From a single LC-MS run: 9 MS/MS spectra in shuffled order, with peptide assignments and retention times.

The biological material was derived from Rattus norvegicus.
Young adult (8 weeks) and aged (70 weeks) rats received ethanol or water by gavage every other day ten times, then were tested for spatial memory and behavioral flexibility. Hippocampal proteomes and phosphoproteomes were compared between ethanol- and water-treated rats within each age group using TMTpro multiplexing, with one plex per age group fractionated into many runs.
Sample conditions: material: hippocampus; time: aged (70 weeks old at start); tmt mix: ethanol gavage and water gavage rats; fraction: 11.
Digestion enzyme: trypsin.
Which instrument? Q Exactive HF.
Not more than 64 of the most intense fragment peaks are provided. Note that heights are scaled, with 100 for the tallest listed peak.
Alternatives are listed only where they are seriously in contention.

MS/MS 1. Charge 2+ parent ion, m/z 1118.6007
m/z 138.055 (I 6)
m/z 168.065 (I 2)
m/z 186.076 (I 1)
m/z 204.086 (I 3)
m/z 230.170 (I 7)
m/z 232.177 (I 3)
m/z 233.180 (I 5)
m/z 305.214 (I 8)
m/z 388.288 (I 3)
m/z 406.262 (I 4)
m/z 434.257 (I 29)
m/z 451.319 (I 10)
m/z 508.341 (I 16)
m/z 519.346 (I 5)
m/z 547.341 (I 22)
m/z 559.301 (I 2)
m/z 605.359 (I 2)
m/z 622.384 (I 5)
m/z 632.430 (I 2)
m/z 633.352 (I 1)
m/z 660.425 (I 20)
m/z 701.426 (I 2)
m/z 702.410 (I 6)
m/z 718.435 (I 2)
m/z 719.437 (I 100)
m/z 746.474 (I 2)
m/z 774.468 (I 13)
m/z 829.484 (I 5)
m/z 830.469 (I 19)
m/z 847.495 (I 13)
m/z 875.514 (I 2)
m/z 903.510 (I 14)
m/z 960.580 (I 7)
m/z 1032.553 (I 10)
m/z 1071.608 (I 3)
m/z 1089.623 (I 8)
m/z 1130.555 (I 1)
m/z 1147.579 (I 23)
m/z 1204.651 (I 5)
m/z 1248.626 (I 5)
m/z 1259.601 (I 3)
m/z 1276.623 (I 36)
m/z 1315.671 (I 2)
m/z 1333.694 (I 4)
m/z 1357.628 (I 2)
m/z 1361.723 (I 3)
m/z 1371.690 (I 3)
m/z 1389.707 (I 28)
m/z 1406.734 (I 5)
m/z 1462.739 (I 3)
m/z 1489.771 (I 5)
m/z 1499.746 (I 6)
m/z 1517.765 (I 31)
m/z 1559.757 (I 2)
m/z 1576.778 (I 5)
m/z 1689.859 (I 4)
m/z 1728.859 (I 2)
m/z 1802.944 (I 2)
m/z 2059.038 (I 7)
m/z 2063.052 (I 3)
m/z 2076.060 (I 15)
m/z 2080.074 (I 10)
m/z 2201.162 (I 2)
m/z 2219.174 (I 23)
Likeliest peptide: [TMTpro]-EILNEEDEIQPNGK[TMTpro] - 99%
Marked peaks: 719.437: y4, 1276.623: b8, 1517.765: b10, 434.257: b1, 1389.707: b9, 1147.579: b7, 547.341: b2, 660.425: b3, 830.469: y5-NH3, 508.341: y2, 903.510: b5, 847.495: y5, 774.468: b4, 1032.553: b6, 451.319: y1, 1089.623: y7, 305.214: cleaved tag, 960.580: y6, 702.410: y4-NH3, 1499.746: b10-H2O, 1248.626: a8, 1204.651: y8, 622.384: y3, 1489.771: a10, 1576.778: y11, 519.346: a2, 1689.859: y12, 1333.694: y9, 406.262: a1, 1462.739: y10, 1371.690: b9-H2O, 1259.601: b8-NH3, 1071.608: y7-H2O, 701.426: y4-H2O, 875.514: a5, 1802.944: y13, 746.474: a4, 1559.757: y11-NH3, 1728.859: b12, 605.359: y3-NH3, 632.430: a3, 1315.671: y9-H2O, 1130.555: b7-NH3
Elution time: 62.2 minutes

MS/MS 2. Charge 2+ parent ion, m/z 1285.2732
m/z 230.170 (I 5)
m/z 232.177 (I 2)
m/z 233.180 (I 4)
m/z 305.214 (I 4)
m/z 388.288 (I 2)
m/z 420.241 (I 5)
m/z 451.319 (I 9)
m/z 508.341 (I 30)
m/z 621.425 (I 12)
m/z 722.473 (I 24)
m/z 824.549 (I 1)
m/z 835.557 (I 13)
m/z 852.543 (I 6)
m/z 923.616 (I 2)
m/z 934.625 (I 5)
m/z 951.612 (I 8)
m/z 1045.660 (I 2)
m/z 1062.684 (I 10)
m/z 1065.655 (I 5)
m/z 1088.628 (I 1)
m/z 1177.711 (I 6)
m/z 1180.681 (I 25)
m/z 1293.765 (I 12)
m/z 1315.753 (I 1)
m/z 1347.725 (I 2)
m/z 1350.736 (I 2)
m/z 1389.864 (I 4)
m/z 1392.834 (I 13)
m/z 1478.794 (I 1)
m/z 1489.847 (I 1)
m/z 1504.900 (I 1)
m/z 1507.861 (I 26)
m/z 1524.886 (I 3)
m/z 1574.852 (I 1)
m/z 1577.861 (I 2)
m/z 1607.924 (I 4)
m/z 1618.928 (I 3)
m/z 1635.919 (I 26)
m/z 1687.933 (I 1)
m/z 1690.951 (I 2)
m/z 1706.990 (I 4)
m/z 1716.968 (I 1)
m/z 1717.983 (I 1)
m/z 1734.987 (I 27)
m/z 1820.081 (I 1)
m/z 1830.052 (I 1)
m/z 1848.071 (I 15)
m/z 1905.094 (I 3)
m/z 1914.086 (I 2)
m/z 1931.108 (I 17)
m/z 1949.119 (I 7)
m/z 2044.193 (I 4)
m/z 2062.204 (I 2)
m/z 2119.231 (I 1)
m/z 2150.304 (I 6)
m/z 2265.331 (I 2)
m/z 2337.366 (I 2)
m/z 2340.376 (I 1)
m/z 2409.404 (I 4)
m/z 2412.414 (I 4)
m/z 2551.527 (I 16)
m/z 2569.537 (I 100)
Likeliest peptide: [TMTpro]-DK[TMTpro]VNDIVDQVITIGK[TMTpro] - 99%
Marked peaks: 2569.537: precursor, 508.341: y2, 1734.987: b10, 1507.861: b8, 1635.919: b9, 1180.681: b5, 722.473: y4, 1931.108: b12-H2O, 1848.071: b11, 835.557: y5, 1392.834: b7, 1293.765: b6, 621.425: y3, 1062.684: y7, 451.319: y1, 951.612: b3, 1949.119: b12, 852.543: b2, 2150.304: y14, 1177.711: y8, 1065.655: b4, 420.241: b1, 934.625: y6, 1389.864: y10, 2044.193: b13-H2O, 305.214: cleaved tag, 1607.924: a9, 1706.990: a10, 1618.928: y12, 923.616: a3, 1045.660: y7-NH3, 2062.204: b13, 1717.983: b10-H2O 13C, 2119.231: b14, 824.549: a2, 1716.968: b10-H2O, 1489.847: b8-H2O, 1504.900: y11, 1830.052: b11-H2O, 1820.081: a11
Elution time: 87.6 minutes

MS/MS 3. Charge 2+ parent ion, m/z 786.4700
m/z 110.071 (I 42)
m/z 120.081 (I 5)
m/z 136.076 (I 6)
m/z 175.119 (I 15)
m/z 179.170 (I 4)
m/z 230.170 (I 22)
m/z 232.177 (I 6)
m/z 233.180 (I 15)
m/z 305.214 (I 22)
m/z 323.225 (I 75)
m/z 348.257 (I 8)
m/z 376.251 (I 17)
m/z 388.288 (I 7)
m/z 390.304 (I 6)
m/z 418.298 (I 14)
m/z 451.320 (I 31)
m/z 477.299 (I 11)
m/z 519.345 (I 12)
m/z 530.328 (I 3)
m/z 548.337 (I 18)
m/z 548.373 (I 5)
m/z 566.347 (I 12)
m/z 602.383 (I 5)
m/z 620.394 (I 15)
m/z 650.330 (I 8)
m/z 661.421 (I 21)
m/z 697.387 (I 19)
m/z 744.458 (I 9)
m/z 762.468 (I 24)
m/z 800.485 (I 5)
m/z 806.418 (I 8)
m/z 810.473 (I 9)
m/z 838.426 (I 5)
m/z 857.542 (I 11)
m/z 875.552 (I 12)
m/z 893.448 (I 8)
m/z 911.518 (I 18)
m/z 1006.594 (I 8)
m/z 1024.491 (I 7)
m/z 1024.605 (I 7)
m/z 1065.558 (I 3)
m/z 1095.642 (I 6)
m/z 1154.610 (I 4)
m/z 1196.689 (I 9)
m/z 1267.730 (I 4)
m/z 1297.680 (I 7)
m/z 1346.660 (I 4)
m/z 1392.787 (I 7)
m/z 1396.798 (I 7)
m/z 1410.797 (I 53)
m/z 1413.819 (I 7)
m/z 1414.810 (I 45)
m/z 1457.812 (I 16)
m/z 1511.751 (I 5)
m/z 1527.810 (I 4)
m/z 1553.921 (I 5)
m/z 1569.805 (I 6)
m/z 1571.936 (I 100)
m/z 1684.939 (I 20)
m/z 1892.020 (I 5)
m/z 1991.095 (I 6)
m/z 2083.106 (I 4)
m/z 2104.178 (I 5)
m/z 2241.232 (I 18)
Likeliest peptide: [TMTpro]-ATALTIMDK[TMTpro] - 99%
Marked peaks: 1571.936: precursor, 451.320: y1, 762.468: b5, 305.214: cleaved tag, 661.421: b4, 697.387: y3, 548.337: b3, 911.518: y5, 376.251: b1, 875.552: b6, 566.347: y2, 857.542: b6-H2O, 477.299: b2, 810.473: y4, 1196.689: y8, 744.458: b5-H2O, 1006.594: b7, 348.257: a1, 1024.605: y6, 1095.642: y7, 530.328: b3-H2O
Elution time: 69.4 minutes

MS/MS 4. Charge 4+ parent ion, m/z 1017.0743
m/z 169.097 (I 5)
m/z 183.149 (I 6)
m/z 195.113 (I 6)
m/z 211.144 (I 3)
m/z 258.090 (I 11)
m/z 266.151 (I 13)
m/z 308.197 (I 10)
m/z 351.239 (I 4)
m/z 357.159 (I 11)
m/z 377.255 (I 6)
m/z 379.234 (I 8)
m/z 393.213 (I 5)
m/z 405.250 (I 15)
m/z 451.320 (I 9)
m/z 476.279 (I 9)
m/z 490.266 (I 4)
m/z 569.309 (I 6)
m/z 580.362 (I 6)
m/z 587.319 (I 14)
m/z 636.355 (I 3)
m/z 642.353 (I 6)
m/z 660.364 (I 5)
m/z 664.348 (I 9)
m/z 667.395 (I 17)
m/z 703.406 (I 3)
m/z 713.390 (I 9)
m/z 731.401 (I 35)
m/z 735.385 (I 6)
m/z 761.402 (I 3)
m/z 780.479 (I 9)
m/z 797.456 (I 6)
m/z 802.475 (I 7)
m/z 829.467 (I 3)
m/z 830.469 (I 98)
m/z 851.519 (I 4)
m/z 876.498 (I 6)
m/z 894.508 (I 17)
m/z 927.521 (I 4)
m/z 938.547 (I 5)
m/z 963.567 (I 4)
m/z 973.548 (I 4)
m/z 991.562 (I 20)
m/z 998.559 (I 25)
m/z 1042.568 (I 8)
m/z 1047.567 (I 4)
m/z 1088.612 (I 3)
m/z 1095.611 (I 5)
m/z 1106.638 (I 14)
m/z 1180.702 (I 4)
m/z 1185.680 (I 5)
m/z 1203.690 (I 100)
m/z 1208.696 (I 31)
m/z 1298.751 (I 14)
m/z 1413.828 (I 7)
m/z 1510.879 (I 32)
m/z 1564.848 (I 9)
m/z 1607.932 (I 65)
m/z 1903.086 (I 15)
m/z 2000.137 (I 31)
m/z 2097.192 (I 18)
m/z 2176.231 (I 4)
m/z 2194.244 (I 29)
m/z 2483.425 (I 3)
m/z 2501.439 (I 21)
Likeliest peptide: [TMTpro]-GNPSAVPAPIPC[Carbamidomethyl]VPPLPPPPPTPPPLPPASALSEK[TMTpro] - 99%
Marked peaks: 1203.690: y9, 830.469: b6, 1607.932: y13, 731.401: b5, 1510.879: y12, 1208.696: b10, 2000.137: y17, 2194.244: y19, 998.559: b8, 2501.439: y22, 2097.192: y18, 894.508: y15-H2O^2+, 667.395: y3, 1903.086: y16, 405.250: internal PPLP, 587.319: internal PPPPPT, 1106.638: y8, 266.151: internal PAP, 258.090: internal PC[Carbamidomethyl], 357.159: internal PC[Carbamidomethyl]V, 308.197: internal PIP, 451.320: y1, 780.479: y4, 1564.848: b13, 476.279: b2, 664.348: internal PIPC[Carbamidomethyl]VP, 713.390: b5-H2O, 379.234: internal PAPI, 802.475: a6, 1413.828: y11, 642.353: b4-H2O, 195.113: internal PP, 580.362: y2, 183.149: internal PI-CO, 393.213: internal PPPT, 938.547: y6, 1095.611: b9, 1185.680: y9-H2O, 660.364: b4, 169.097: internal PA, 490.266: internal PPPPT, 2176.231: y19-H2O, 851.519: y5, 927.521: b7, 1180.702: a10, 703.406: a5, 2483.425: y22-H2O, 211.144: internal PI
Elution time: 99.4 minutes

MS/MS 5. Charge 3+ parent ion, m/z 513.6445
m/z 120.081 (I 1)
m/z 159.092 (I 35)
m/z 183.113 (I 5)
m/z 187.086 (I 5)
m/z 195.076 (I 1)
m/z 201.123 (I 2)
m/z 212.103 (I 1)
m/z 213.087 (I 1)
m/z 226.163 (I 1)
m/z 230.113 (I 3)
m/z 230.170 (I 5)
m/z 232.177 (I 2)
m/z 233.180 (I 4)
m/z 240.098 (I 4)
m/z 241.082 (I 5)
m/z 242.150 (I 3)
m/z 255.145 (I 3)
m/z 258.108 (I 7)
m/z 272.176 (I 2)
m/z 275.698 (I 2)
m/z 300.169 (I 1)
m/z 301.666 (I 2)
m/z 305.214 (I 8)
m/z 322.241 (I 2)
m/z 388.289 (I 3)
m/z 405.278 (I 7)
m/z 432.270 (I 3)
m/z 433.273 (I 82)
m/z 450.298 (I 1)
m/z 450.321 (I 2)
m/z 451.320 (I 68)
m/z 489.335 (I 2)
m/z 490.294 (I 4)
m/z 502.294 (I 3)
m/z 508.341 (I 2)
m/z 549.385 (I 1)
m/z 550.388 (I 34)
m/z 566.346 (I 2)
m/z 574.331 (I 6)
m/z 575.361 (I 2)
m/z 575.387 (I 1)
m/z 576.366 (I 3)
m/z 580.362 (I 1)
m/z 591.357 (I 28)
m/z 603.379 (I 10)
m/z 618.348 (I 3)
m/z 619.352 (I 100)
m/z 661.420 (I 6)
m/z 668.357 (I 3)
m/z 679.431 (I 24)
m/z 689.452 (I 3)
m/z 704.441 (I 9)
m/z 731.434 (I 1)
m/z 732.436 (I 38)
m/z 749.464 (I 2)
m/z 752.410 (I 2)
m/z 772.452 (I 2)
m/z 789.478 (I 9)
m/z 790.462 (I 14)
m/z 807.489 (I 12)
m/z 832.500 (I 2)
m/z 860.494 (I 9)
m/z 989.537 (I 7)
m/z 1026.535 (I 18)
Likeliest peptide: [TMTpro]-QWLQEVK[TMTpro] - 99%
Marked peaks: 619.352: b2, 433.273: b1, 451.320: y1, 732.436: b3, 159.092: imm(W), 550.388: y2, 591.357: a2, 679.431: y3, 790.462: y4-NH3, 807.489: y4, 860.494: b4, 789.478: y4-H2O, 704.441: a3, 305.214: cleaved tag, 405.278: a1, 989.537: b5, 258.108: internal QE, 661.420: y3-H2O, 240.098: internal QE-H2O, 242.150: internal LQ, 230.113: internal QE-CO, 275.698: y2^2+, 272.176: internal WL-CO, 832.500: a4, 300.169: internal WL, 226.163: y1^2+
Elution time: 66.6 minutes

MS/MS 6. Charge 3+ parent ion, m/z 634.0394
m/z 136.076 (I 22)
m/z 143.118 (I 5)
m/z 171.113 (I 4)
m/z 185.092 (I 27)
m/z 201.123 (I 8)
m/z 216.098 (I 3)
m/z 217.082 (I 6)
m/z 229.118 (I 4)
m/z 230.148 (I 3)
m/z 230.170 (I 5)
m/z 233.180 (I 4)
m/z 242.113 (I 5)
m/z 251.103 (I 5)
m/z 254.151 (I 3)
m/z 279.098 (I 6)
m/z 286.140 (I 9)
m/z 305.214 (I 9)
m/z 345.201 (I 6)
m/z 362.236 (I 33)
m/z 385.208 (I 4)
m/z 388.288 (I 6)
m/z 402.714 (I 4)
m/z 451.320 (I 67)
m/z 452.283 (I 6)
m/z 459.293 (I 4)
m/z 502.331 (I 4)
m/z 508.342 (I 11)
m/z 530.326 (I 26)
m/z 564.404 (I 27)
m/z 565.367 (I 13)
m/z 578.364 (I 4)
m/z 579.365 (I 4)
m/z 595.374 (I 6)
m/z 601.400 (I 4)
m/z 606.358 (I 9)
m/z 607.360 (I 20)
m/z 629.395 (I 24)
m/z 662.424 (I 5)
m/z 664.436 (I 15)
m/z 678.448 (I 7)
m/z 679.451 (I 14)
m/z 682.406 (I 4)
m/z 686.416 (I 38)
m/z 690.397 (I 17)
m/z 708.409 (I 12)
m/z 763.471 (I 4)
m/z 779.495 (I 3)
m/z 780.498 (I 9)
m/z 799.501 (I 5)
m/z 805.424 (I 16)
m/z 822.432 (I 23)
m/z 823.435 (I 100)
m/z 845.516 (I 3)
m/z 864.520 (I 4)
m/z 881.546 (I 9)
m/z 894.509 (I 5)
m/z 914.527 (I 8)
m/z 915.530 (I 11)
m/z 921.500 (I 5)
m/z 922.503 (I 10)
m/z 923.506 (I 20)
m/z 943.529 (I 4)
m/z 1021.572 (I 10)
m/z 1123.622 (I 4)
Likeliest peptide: [TMTpro]-GPFTDVVTTNLK[TMTpro] - 99%
Marked peaks: 451.320: y1, 362.236: b1, 564.404: y2, 822.432: b5, 606.358: b3, 305.214: cleaved tag, 678.448: y3, 921.500: b6, 459.293: b2, 578.364: a3, 779.495: y4
Elution time: 77.6 minutes

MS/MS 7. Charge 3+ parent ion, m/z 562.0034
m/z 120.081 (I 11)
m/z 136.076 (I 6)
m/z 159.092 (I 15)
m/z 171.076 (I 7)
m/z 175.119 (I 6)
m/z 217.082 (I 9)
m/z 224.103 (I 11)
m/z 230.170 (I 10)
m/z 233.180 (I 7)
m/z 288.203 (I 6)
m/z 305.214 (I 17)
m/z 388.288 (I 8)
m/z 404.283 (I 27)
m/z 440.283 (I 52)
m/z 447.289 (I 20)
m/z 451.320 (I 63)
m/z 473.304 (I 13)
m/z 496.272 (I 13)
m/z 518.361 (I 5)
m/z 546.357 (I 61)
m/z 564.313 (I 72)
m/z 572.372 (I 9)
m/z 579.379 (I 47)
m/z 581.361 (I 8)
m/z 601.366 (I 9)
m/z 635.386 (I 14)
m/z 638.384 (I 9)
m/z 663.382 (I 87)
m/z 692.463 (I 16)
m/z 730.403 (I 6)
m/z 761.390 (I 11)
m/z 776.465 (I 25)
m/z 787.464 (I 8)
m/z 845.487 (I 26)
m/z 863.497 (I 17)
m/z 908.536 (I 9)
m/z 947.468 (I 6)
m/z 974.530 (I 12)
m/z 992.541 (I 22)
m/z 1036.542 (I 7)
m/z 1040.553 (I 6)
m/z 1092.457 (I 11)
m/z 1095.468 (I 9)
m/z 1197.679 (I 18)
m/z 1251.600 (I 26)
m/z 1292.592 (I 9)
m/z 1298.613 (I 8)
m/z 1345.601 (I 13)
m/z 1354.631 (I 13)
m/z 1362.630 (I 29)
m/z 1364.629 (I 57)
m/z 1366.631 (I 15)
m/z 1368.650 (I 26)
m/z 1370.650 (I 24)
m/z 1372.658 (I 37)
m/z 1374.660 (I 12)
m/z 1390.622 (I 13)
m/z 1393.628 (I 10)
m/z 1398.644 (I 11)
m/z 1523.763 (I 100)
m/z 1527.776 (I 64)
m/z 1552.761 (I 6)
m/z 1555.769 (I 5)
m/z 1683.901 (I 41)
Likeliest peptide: [TMTpro]-VC[Carbamidomethyl]VLSELQK[TMTpro] - 99%
Marked peaks: 663.382: b3, 564.313: b2, 451.320: y1, 579.379: y2, 404.283: b1, 845.487: b5-H2O, 776.465: b4, 992.541: b6, 305.214: cleaved tag, 863.497: b5, 692.463: y3, 635.386: a3, 974.530: b6-H2O, 908.536: y5
Elution time: 74.1 minutes

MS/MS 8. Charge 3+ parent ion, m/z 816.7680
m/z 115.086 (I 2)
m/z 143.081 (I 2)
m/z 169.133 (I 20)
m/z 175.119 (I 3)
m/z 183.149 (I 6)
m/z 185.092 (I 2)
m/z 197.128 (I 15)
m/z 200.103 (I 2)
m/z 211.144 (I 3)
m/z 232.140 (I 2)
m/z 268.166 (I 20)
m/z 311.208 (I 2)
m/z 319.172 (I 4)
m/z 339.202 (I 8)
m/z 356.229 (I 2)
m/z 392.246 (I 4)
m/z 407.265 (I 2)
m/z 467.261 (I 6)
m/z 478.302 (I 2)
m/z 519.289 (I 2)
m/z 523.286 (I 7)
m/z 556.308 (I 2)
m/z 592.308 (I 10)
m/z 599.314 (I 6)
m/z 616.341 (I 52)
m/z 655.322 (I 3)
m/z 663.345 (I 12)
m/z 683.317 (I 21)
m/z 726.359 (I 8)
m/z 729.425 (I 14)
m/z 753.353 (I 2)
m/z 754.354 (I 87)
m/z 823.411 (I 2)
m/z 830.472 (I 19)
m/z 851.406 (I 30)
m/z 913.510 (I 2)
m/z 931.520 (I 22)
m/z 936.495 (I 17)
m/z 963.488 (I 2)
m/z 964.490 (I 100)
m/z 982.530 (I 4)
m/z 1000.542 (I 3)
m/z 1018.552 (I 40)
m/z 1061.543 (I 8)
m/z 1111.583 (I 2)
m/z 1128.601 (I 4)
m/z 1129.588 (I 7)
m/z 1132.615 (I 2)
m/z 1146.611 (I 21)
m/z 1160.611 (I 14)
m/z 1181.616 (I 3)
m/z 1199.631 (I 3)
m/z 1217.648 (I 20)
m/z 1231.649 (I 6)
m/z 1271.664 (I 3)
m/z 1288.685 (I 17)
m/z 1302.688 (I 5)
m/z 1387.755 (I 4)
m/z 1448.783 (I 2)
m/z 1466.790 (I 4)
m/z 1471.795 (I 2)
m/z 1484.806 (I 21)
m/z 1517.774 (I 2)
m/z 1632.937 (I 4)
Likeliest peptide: [TMTpro]-SMC[Carbamidomethyl]APLPVAAQSTTLPSLSGR - 99%
Marked peaks: 964.490: b6, 754.354: b4, 616.341: y6, 1018.552: y10, 851.406: b5, 931.520: y9, 1146.611: y11, 683.317: b3, 1484.806: y15, 268.166: internal PVA, 1217.648: y12, 169.133: internal PV-CO, 830.472: y8, 1288.685: y13, 936.495: a6, 197.128: internal PV, 729.425: y7, 1160.611: b8, 1061.543: b7, 726.359: a4, 339.202: internal PVAA, 1129.588: y11-NH3, 523.286: b2, 183.149: internal PL-CO, 1231.649: b9, 467.261: internal PVAAQ, 599.314: y6-NH3, 1302.688: b10, 1387.755: y14, 319.172: y3, 392.246: b1, 1128.601: y11-H2O, 1466.790: y15-H2O, 1199.631: y12-H2O, 655.322: a3, 1000.542: y10-H2O, 1271.664: y13-NH3, 211.144: internal PL, 175.119: y1, 1132.615: a8, 407.265: internal PLPV, 185.092: internal PS, 200.103: internal AQ, 232.140: y2, 1517.774: b12, 519.289: y5, 823.411: a5, 143.081: internal AA, 913.510: y9-H2O, 115.086: internal AA-CO, 478.302: internal PLPVA
Elution time: 81.2 minutes

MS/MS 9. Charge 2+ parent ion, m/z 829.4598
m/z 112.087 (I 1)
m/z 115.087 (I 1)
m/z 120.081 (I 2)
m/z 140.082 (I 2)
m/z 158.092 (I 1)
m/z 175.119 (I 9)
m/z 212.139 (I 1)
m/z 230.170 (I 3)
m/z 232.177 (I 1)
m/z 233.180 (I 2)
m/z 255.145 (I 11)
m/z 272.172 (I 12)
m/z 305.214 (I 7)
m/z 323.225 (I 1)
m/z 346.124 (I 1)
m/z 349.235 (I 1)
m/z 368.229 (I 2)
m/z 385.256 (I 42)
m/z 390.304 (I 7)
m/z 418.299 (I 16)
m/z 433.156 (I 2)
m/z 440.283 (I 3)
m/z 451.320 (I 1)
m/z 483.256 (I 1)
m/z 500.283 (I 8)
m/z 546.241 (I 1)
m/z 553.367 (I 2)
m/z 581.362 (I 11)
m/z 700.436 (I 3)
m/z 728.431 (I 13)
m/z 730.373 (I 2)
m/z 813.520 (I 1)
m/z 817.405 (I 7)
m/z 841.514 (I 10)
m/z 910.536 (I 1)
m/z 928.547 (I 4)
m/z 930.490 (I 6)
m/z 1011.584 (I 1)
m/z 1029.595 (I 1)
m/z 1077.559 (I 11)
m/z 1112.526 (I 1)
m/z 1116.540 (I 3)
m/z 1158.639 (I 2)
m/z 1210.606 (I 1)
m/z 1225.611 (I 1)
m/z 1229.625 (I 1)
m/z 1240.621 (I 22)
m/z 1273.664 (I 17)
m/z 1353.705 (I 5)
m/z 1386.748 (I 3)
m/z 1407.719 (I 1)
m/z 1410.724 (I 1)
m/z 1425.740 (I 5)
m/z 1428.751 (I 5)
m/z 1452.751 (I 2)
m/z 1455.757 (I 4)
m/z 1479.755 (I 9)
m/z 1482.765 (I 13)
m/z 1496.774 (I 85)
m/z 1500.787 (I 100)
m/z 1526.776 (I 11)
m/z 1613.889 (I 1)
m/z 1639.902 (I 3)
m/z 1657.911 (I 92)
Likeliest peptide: [TMTpro]-LYFLSTEDLPR - 99%
Marked peaks: 1657.911: precursor, 385.256: y3, 1240.621: y10, 1273.664: b8, 418.299: b1, 728.431: b3, 272.172: y2, 255.145: y2-NH3, 581.362: b2, 1077.559: y9, 841.514: b4, 175.119: y1, 500.283: y4, 390.304: a1, 305.214: cleaved tag, 817.405: y7, 930.490: y8, 928.547: b5, 1386.748: b9, 700.436: a3, 730.373: y6, 120.081: imm(F), 1158.639: b7, 553.367: a2, 433.156: internal STED, 368.229: y3-NH3, 158.092: y1-NH3, 1011.584: b6-H2O, 813.520: a4, 910.536: b5-H2O, 1029.595: b6, 112.087: imm(R-NH3), 346.124: internal TED, 483.256: y4-NH3
Elution time: 87.3 minutes